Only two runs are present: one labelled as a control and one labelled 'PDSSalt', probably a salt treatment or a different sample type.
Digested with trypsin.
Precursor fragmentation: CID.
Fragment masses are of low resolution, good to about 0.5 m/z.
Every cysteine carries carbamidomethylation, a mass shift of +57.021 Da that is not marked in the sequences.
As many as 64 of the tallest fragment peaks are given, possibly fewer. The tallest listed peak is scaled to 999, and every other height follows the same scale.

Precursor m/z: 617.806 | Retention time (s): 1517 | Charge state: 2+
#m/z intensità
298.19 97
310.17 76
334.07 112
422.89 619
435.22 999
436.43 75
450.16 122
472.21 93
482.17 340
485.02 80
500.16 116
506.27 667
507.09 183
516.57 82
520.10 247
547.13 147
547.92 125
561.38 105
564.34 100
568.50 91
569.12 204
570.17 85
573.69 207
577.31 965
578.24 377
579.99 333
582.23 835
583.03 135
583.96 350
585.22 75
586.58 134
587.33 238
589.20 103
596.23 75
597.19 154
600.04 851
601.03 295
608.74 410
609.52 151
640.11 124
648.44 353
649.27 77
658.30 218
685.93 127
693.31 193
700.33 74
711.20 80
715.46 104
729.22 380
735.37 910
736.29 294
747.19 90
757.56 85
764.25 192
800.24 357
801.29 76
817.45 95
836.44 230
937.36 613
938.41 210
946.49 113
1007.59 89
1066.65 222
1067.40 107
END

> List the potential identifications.
APETTSAAAPYR, 0.99

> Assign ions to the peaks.
b3 298.19, y3 435.22, a5 472.21, b5-H2O 482.17, b5 500.16, y4 506.27, y4 M+1 507.09, y5 577.31, y5 M+1 578.24, y11²⁺ 582.23, b6 587.33, prec-H2O²⁺ 608.74, y6 648.44, y6 M+1 649.27, b7 658.30, b8 729.22, y7 735.37, y7 M+1 736.29, b9 800.24, b9 M+1 801.29, y8 836.44, y9 937.36, y9 M+1 938.41, y10 1066.65